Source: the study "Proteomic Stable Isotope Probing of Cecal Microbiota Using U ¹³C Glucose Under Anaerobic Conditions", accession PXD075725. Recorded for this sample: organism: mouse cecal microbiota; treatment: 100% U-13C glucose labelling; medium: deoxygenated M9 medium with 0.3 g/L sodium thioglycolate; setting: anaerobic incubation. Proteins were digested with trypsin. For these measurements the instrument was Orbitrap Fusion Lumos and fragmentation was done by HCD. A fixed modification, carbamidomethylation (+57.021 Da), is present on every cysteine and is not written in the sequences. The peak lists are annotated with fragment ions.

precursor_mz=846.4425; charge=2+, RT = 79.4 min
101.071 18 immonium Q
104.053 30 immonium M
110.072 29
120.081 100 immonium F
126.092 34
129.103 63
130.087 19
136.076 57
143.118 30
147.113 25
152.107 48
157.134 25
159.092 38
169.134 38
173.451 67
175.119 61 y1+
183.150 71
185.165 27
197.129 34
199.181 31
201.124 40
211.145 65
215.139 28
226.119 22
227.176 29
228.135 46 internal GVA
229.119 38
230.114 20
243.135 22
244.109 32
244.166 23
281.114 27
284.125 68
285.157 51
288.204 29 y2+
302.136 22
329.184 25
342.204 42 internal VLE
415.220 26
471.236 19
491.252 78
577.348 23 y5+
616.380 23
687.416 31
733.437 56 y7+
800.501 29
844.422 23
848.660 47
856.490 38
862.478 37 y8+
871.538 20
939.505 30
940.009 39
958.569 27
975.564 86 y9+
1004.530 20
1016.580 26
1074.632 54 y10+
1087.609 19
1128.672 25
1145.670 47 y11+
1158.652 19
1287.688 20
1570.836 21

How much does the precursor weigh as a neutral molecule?
1690.870 Da; that is (m/z − 1.00728) times 2.

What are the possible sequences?
ADMTQAVLEGVAFALR
How sure: very strong, 99%

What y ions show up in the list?
y1, y2, y5, y7, y8, y9, y10 and y11.

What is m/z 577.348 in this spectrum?
m/z 577.348 represents y5+, namely the last 5 residues (AFALR), charge 1+.